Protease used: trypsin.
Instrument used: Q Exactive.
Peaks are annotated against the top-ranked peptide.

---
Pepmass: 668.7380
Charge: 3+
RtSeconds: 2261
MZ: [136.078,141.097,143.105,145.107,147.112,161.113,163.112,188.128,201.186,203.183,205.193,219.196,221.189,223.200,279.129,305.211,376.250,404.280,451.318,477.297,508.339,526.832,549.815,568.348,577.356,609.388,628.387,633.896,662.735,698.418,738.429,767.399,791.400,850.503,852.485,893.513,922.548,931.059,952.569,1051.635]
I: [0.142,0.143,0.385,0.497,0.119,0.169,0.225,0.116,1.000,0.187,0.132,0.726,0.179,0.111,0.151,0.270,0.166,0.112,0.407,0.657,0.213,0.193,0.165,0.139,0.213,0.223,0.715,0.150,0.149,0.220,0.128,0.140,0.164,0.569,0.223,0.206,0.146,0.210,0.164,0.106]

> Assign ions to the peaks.
* 451.318 = y1
* 508.339 = y2
* 609.388 = y3
* 738.429 = y4
* 952.569 = y6
* 1051.635 = y7
* 477.297 = b3(2+)
* 526.832 = b4(2+)
* 577.356 = b5(2+)
* 633.896 = b6(2+)
* 698.418 = b7(2+)
* 568.348 = b5-H2O(2+)
* 662.735 = prec-H2O(3+)
* 305.211 = cleaved tag

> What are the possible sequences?
[+304.2054]-TK[+304.2054]DVTLETGK[+304.2054]
ID confidence: very high
Other candidates: -

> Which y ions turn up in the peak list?
y1, y2, y3, y4, y6 and y7.

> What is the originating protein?
Seed biotin-containing protein SBP65 (Lalb_Chr22g0356841, A0A6A4NGK3, Lupinus albus), residues 310 to 319; the same sequence is also encoded elsewhere (other genes: 1).

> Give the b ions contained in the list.
b3, b4, b5, b6 and b7.

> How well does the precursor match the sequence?
The computed m/z is 668.7416; the error is therefore -5.4 ppm.